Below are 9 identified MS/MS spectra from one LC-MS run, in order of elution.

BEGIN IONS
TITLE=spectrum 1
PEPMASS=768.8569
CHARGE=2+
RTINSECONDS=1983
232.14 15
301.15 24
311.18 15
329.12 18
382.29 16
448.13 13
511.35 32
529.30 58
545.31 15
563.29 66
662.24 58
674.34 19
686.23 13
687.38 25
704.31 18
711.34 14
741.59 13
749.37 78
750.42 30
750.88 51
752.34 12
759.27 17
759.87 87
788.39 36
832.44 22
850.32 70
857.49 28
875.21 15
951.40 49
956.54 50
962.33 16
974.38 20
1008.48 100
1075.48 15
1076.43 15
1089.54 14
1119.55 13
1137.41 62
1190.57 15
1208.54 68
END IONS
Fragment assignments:
1008.48 → y10
759.87 → precursor-H2O++
749.37 → y7
850.32 → y8
1208.54 → y12
563.29 → y5
1137.41 → y11
529.30 → b6
662.24 → y6
956.54 → b11-H2O
951.40 → y9
788.39 → b9
511.35 → b6-H2O
750.42 → y7 13C
857.49 → b10-H2O
687.38 → b8
301.15 → a4
832.44 → y8-H2O
974.38 → b11
329.12 → b4
382.29 → b5-H2O
545.31 → y5-H2O
311.18 → b4-H2O
1190.57 → y12-H2O
232.14 → y2
1089.54 → b12
448.13 → y4
1119.55 → y11-H2O
Hits:
  SAAVAEGTTSVDSEGR: 99%
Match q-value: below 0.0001 | From protein: HECT-type E3 ubiquitin transferase (AB1Y20_001964, A0AB34J6L7) | Measured neutral mass: 1535.699 Da

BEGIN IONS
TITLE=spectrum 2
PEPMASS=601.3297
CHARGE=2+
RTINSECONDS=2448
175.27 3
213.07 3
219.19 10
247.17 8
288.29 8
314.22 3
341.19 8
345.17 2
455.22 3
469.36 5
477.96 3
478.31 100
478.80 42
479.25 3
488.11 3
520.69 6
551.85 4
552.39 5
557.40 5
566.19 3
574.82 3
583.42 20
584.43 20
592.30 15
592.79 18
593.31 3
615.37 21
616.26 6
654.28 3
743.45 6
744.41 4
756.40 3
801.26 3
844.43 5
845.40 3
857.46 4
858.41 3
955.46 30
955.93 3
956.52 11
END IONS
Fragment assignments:
592.30 → precursor-H2O++
557.40 → b6
654.28 → b7
175.27 → y1
801.26 → b8
345.17 → b4
Hits:
  DGDGLVPFLLR: 90%
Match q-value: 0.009 | From protein: Mannitol dehydrogenase N-terminal domain-containing protein (AB1Y20_007914, A0AB34ISW3) | Measured neutral mass: 1200.645 Da

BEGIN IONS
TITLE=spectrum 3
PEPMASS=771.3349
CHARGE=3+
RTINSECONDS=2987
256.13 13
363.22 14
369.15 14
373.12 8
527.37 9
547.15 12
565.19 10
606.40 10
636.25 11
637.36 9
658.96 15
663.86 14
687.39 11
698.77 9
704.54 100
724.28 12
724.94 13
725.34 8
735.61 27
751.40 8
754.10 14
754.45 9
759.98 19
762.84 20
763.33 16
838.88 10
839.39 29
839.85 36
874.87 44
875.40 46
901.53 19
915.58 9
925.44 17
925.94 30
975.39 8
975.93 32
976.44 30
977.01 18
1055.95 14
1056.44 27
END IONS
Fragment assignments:
874.87 → y16++
975.93 → y18++
976.44 → b18++
363.22 → b3
1055.95 → y19++
547.15 → b5-H2O
724.28 → y13++
636.25 → b6
838.88 → y15++
565.19 → b5
Hits:
  AMC[Carbamidomethyl]TTANDSPQTASRPFDADR: 90%
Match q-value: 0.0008 | From protein: 3-oxoacyl-[acyl-carrier-protein] synthase (AB1Y20_002784, A0AB34JAJ5) | Measured neutral mass: 2310.983 Da

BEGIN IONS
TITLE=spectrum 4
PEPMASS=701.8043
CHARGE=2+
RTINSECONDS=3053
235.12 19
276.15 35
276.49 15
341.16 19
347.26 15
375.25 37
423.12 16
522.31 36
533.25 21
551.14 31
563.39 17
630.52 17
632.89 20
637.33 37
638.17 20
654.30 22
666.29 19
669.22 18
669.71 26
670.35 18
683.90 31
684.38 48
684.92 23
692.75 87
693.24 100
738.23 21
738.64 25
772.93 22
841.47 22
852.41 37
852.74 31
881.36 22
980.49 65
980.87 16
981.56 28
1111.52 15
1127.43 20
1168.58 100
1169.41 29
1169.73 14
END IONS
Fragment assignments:
1168.58 → y10
693.24 → precursor-H2O++
980.49 → y8
637.33 → y5
375.25 → y3
852.41 → y7
522.31 → y4
276.15 → y2
551.14 → b5
1169.41 → y10 13C
881.36 → b8
533.25 → b5-H2O
1127.43 → b10
638.17 → y5 13C
235.12 → b2
423.12 → b4
1111.52 → y9
Hits:
  SM[Oxidation]GMQNTDFVTR: 99%
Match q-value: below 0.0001 | From protein: Assimilatory sulfite reductase (ferredoxin) (AB1Y20_008650, A0AB34IV53) | Measured neutral mass: 1401.594 Da

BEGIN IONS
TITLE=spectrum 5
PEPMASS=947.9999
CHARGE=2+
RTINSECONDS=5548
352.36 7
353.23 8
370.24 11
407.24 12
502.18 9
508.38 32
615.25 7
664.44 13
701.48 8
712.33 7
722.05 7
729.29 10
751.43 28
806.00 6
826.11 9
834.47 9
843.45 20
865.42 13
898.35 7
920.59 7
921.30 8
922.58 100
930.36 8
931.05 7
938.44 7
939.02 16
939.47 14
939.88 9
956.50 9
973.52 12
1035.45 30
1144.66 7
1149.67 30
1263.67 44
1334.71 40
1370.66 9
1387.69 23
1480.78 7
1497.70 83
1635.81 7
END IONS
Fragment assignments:
922.58 → y9
1497.70 → y14
1263.67 → y12
1334.71 → y13
508.38 → y4
1149.67 → y11
1035.45 → y10
751.43 → y7
1387.69 → b14
843.45 → b8-NH3
939.02 → precursor-H2O++
865.42 → y8
664.44 → y6
407.24 → y3
973.52 → b9
370.24 → a4
729.29 → b7-NH3
956.50 → b9-NH3
1370.66 → b14-NH3
834.47 → y16++
615.25 → b6-NH3
1480.78 → y14-NH3
1144.66 → b11
1635.81 → b16
806.00 → y15++
Hits:
  LNGIYANNLGNSGVTFIK: 99%
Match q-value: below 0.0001 | From protein: Glutathione reductase (AB1Y20_022870, A0AB34JC49) | Measured neutral mass: 1893.985 Da

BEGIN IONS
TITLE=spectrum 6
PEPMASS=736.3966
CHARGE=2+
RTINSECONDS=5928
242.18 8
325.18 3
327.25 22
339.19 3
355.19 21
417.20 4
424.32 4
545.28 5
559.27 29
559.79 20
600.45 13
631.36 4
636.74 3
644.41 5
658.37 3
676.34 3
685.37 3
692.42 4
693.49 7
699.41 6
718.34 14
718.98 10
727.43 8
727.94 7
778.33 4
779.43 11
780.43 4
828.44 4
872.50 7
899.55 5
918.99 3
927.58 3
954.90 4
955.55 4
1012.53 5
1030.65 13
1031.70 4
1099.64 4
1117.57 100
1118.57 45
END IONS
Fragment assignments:
355.19 → b4-H2O
600.45 → y6
727.43 → precursor-H2O++
872.50 → b9
699.41 → y7
899.55 → y9
545.28 → a6
644.41 → b7
1012.53 → y10
828.44 → y8
1099.64 → y11
Hits:
  APGFSLAEVPSLAGR: 90%
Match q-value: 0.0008 | From protein: Protochlorophyllide reductase (AB1Y20_022119, A0AB34JHW5) | Measured neutral mass: 1470.779 Da

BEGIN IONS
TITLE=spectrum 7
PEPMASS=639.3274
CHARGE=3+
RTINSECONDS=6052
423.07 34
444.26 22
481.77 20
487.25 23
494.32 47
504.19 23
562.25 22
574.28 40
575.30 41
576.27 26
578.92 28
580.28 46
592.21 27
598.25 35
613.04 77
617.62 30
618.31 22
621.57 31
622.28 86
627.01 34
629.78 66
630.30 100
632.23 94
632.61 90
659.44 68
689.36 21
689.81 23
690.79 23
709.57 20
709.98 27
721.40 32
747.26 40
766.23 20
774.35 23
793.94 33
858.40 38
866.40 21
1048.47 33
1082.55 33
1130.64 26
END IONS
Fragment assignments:
622.28 → y5
494.32 → y4
747.26 → b14++
858.40 → y15++
598.25 → b11++
423.07 → y3
793.94 → y14++
1082.55 → b10
721.40 → y6
481.77 → y8++
Hits:
  VTEPDELGIQLVQATM[Oxidation]R: 99%
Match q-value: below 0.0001 | From protein: Eukaryotic translation initiation factor 4 gamma 2 (AB1Y20_001368, A0AB34K842) | Measured neutral mass: 1914.960 Da

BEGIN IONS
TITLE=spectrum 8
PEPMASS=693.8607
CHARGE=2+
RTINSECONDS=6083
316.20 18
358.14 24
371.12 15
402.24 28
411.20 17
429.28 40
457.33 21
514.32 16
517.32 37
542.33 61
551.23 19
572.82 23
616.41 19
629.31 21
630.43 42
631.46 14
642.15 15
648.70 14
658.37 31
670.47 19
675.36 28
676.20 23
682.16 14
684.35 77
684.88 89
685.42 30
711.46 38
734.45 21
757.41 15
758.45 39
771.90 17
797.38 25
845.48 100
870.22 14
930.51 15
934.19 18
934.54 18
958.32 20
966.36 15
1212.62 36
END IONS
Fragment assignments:
845.48 → y7
684.88 → precursor-H2O++
542.33 → b5
630.43 → y5
429.28 → b4
758.45 → y6
517.32 → y4
1212.62 → b11
658.37 → y11++
402.24 → y3
629.31 → b6
316.20 → b3
411.20 → b4-H2O
514.32 → a5
757.41 → b7
631.46 → y5 13C
Hits:
  AEDLLSQLDNIR: 99%
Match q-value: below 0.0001 | From protein: Uncharacterized protein (AB1Y20_021812, A0AB34JMK4) | Measured neutral mass: 1385.707 Da

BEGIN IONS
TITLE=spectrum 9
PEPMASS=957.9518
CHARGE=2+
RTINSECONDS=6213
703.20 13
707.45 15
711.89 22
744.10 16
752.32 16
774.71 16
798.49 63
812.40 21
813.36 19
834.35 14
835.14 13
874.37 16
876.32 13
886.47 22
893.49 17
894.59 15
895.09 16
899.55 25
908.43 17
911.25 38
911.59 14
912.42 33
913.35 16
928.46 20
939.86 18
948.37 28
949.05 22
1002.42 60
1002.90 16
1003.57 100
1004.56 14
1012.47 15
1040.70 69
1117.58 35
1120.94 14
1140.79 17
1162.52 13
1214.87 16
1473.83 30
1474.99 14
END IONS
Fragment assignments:
798.49 → y7
1117.58 → b10
899.55 → y8
949.05 → precursor-H2O++
1012.47 → y9
703.20 → b6
Hits:
  [Acetyl]-MEEAEAAELTPQAVVER: 90%
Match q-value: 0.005 | From protein: Pinin/SDK/MemA protein domain-containing protein (AB1Y20_021376, A0AB34JIH7) | Measured neutral mass: 1913.889 Da

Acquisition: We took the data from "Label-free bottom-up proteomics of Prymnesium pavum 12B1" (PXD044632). The sample analysed here came from Prymnesium parvum. Sample conditions: strain: 12B1; material: lyophilized cell pellet; extract: tryptic peptides (urea/SDS lysate). Peptides were generated by digestion with trypsin. Acquisition details: instrument Orbitrap Fusion, fragmentation CID. The fragment scans are low resolution (about ±0.5 m/z).